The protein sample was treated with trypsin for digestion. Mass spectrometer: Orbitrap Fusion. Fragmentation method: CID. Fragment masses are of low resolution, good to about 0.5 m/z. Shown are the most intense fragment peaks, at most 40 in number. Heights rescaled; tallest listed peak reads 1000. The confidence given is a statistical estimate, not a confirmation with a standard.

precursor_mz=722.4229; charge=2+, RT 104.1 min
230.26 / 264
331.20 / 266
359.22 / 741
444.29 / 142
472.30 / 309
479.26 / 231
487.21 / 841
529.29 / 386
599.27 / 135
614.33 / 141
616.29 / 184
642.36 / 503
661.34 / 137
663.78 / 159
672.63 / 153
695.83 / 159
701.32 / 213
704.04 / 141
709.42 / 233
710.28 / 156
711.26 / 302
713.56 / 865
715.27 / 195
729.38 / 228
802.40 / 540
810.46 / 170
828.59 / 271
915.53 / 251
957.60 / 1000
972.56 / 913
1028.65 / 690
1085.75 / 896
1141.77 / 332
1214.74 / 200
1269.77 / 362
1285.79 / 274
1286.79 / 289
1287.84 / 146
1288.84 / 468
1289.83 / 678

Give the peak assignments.
a1: 331.20
b1: 359.22
a2: 444.29
b2: 472.30
y4: 487.21
b3: 529.29
y5-NH3: 599.27
a4: 614.33
y5: 616.29
b4: 642.36
parent-H2O++: 713.56
y6: 715.27
b5: 729.38
y7: 802.40
b6-H2O: 810.46
b6: 828.59
y8: 915.53
b7: 957.60
y9: 972.56
b8: 1028.65
y10: 1085.75
b9: 1141.77
b10: 1269.77

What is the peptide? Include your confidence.
(tmt)-ELGLSVEALQR
Assignment confidence: near certain

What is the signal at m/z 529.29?
For m/z 529.29, the assignment is b3: the first 3 residues (ELG), charge 1+.

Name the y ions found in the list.
y4, y5, y6, y7, y8, y9 and y10.